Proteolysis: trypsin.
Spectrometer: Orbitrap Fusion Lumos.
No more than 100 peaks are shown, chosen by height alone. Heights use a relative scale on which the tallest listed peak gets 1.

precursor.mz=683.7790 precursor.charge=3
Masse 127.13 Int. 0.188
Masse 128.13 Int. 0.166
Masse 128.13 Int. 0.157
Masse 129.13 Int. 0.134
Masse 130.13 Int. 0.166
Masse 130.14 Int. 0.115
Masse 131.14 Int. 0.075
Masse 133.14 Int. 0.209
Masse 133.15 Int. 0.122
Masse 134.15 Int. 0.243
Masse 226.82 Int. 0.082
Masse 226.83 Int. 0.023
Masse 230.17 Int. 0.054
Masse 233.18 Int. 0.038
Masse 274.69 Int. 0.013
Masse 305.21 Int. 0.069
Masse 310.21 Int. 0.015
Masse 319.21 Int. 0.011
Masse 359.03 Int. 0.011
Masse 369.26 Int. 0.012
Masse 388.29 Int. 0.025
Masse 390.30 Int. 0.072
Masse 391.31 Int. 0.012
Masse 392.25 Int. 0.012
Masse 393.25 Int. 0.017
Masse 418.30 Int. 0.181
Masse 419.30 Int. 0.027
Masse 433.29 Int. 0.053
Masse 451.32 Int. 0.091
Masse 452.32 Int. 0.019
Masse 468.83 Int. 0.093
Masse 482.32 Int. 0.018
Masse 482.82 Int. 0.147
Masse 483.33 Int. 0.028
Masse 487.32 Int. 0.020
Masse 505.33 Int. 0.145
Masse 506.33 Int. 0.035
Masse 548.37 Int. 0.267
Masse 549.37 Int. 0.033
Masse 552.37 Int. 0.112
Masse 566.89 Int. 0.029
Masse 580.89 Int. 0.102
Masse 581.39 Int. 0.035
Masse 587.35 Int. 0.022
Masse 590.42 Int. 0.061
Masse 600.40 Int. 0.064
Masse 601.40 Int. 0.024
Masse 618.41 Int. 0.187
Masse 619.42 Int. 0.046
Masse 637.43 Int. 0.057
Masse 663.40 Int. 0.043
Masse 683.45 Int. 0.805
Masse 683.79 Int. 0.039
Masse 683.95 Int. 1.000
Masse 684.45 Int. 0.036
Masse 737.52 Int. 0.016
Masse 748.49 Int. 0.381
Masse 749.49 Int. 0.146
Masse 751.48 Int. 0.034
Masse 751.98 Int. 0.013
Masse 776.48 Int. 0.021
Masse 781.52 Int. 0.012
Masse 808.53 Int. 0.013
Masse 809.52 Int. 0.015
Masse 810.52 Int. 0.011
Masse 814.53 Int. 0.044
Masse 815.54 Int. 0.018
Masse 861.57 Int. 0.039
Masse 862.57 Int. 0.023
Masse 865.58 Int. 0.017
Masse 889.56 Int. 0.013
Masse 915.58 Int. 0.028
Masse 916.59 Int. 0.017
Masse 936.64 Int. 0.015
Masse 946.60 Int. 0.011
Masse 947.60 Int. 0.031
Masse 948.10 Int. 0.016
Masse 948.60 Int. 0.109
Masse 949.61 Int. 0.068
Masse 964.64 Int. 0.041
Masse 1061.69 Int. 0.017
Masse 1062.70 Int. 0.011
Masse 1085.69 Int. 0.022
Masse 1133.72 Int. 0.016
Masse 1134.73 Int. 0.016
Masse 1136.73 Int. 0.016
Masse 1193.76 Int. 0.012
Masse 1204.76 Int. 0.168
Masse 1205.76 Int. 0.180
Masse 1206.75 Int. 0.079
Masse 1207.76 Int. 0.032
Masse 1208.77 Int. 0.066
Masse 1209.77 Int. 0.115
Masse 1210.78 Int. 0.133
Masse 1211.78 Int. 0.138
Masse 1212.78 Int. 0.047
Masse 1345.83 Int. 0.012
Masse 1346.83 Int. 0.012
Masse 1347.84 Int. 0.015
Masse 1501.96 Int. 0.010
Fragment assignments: y1 +K(tmtpro) (451.32); y2 +P (548.37); y2^2 (274.69); y3 +D (663.40); y4 +I (776.48); y5 +L (889.56); y7 +PV (1085.69); b1 +(tmtpro)-K(tmtpro) (737.52); b1^2 (369.26); b3 +AG (865.58); b3^2 (433.29); b4 +V (964.64); b4^2 (482.82); b5 +P (1061.69); b6^2 +V (580.89); b7^2 +L (637.43); b9 +ID (1501.96); b9^2 (751.48); a4 (936.64); internal PVL (310.21); tag ion (305.21); reporter (127.13); reporter (128.13); reporter (128.13); reporter (129.13); reporter (130.13); reporter (130.14); reporter (131.14); reporter (133.14); reporter (133.15); reporter (134.15); y1 isotope (452.32); b4^2 isotope (483.33); y2 isotope (549.37); b6^2 isotope (581.39); b9^2 isotope (751.98); b5 isotope (1062.70)
Rank 1: (tmtpro)-K(tmtpro)AGVPVLIDPK(tmtpro), 99%
Monoisotopic mass: 2048.3179 Da
Explained intensity: 34%
Bond coverage: 9 of 10
Order not shown by the fragments: A2-G3
Probable second peptide in the scan: (tmtpro)-ISLPVTK(tmtpro)/2 at m/z 683.45, with b2 (505.33); y2 (552.37); b3 (618.41); y4 (748.49); b5 (814.53); y5 (861.57); b6 (915.58); y6 (948.60)